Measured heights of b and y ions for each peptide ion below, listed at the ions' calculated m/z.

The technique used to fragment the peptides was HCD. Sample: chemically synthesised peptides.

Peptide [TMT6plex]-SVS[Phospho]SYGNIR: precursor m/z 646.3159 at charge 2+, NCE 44
175.119 100 y1
288.203 17 y2
317.202 50 b1
416.271 21 b2
459.267 11 y4
622.331 6 y5
709.363 10 y6

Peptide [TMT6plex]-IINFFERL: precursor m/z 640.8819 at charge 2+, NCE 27
288.203 58 y2
343.254 60 b1
417.246 6 y3
456.338 22 b2
570.381 31 b3
575.335 100 b7^2
711.382 8 y5
717.450 31 b4
825.425 17 y6
864.518 23 b5
938.509 42 y7
993.561 40 b6

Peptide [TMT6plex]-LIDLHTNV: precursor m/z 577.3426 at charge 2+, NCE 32
232.129 6 y2
333.177 10 y3
343.254 6 b1
411.258 70 b5^2
456.338 5 b2
461.782 58 b6^2
470.236 6 y4
518.803 41 b7^2
571.365 100 b3
583.320 11 y5
684.449 79 b4
821.508 21 b5
922.556 3 b6

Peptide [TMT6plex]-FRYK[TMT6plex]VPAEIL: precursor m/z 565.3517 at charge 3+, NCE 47
132.102 100 y1
245.186 32 y2
267.173 34 b2^2
348.705 9 b3^2
377.239 39 b1
527.334 70 b4^2
533.340 27 b2
576.868 50 b5^2
625.395 41 b6^2
660.913 48 b7^2
696.403 32 b3
725.435 25 b8^2
1152.729 2 b5

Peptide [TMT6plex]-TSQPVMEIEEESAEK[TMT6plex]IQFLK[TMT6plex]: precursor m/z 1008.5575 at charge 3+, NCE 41
331.218 41 b1
376.276 71 y1
418.250 50 b2
489.360 34 y2
546.308 100 b3
617.918 12 y6^2
636.428 26 y3
643.361 11 b4
717.958 5 y8^2
742.430 35 b5
761.474 6 y9^2
764.487 26 y4
825.995 3 y10^2
873.470 16 b6
877.571 16 y5
1002.513 23 b7
1011.580 3 y13^2
1074.051 3 b15^2
1115.597 8 b8
1363.871 4 y7

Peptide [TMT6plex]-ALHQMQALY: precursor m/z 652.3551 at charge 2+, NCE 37
182.081 2 y1
295.165 2 y2
301.207 8 b1
340.208 100 b4^2
405.728 28 b5^2
414.291 23 b2
469.758 40 b6^2
505.276 12 b7^2
551.350 56 b3
679.409 19 b4
810.449 10 b5
938.508 3 b6

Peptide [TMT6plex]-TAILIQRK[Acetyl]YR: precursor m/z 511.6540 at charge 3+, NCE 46
175.119 37 y1
331.218 24 b1
338.182 10 y2
402.255 100 b2
453.269 3 y6^2
508.288 14 y3
509.811 2 y7^2
515.339 91 b3
566.353 2 y8^2
601.872 4 y9^2
628.423 37 b4
741.507 4 b5
1018.616 3 y7

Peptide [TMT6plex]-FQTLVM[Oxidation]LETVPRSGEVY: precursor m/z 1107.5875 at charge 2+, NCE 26
377.239 33 b1
505.297 33 b2
606.345 33 b3
719.429 50 b4
807.400 100 y7
818.497 50 b5
906.468 17 y8
967.516 50 b15^2
1007.516 50 y9
1017.051 50 b16^2
1078.617 17 b7
1136.558 17 y10
1207.659 17 b8